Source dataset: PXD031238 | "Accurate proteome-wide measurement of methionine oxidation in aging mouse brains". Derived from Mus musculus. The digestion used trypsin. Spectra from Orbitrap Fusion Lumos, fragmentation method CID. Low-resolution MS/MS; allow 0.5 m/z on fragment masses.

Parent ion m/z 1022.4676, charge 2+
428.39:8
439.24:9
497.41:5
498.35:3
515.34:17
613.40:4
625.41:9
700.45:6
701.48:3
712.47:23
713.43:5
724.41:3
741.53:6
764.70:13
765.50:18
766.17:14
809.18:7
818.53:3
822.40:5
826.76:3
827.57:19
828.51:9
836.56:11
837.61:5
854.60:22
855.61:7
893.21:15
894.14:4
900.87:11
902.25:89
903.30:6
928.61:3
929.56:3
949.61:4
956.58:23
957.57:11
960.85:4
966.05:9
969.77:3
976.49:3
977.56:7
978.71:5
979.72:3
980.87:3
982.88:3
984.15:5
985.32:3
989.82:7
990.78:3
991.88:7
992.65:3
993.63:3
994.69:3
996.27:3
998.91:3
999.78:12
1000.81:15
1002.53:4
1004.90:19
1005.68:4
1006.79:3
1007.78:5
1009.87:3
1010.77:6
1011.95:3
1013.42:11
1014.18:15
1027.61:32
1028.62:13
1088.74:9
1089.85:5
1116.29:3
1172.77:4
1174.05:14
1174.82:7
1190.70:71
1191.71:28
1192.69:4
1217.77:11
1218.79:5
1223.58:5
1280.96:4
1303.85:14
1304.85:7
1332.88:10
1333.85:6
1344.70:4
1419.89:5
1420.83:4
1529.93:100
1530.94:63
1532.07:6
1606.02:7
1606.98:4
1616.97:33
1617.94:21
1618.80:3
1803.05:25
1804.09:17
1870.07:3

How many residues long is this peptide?
Number of residues: 17.

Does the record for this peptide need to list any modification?
No reportable modification.

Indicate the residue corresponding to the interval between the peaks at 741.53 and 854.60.
Spacing 113.07 -> leucine or isoleucine (L/I), residue mass 113.08.

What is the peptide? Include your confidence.
IQWSPEIYAEDSGEYTR, probability 99%

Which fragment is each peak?
625.41 (y5); 712.47 (y6); 827.57 (y7); 956.58 (y8); 1027.61 (y9); 1190.70 (y10); 1303.85 (y11); 1529.93 (y13); 765.50 (y13 2+); 1616.97 (y14); 809.18 (y14 2+); 1803.05 (y15); 902.25 (y15 2+); 966.05 (y16 2+); 428.39 (b3); 515.34 (b4); 741.53 (b6); 854.60 (b7); 1088.74 (b9); 1217.77 (b10); 1332.88 (b11); 1419.89 (b12); 1606.02 (b14); 1870.07 (b16); 1172.77 (y10-H2O); 893.21 (y15-H2O 2+); 497.41 (b4-H2O); 836.56 (b7-H2O); 999.78 (b8-H2O); 1013.42 (prec-H2O 2+); 713.43 (y6 isotope); 828.51 (y7 isotope); 855.61 (b7 isotope); 957.57 (y8 isotope); 1028.62 (y9 isotope); 1089.85 (b9 isotope); 1191.71 (y10 isotope); 1218.79 (b10 isotope); 1333.85 (b11 isotope); 1420.83 (b12 isotope); 1530.94 (y13 isotope); 1606.98 (b14 isotope); 1617.94 (y14 isotope); 1804.09 (y15 isotope)

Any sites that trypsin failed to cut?
Zero missed sites.

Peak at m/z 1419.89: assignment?
m/z 1419.89 is assigned as b12, that is, the first 12 residues (IQWSPEIYAEDS), charge 1+.

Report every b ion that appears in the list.
b3, b4, b6, b7, b9, b10, b11, b12, b14 and b16.